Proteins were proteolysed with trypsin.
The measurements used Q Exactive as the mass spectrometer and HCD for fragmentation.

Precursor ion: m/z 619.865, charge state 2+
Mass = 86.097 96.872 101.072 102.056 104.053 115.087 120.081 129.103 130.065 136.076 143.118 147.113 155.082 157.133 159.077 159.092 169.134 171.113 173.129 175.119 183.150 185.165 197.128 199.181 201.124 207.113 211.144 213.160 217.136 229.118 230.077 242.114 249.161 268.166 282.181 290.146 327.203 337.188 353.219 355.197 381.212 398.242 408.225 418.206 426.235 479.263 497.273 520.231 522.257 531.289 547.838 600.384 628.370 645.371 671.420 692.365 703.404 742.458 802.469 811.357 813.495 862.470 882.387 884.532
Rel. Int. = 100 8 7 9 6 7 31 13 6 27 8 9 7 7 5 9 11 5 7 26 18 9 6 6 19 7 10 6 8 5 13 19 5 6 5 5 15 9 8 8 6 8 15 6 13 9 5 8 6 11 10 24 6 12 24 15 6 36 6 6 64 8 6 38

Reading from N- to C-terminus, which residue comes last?
It is arginine (R).

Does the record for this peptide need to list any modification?
No.

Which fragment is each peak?
- y1 +R, 175.119
- y6, 600.384
- y7 +A, 671.420
- y8 +A, 742.458
- y9 +A, 813.495
- y10 +A, 884.532
- y12 2+ +PL, 547.838
- b3 +SGP, 242.114
- b4 +L, 355.197
- b5 +A, 426.235
- b6 +A, 497.273
- b4-H2O, 337.188
- b5-H2O, 408.225
- b6-H2O, 479.263
- a4, 327.203
- a5, 398.242
- GL-CO internal, 143.118
- GP internal, 155.082
- GL internal, 171.113
- PL-CO internal, 183.150
- PL internal, 211.144
- GPL internal, 268.166
- PLA internal, 282.181
- PLAA internal, 353.219
- imm L/I, 86.097

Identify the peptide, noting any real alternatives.
SGPLAAAAGLLAAR (99%)

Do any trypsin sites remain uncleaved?
No, none.

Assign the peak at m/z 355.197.
mz=355.197; ion=b4; description=the first 4 residues (SGPL), charge 1+

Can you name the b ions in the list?
b3, b4, b5 and b6.

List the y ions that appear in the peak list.
y1, y6, y7, y8, y9, y10 and y12.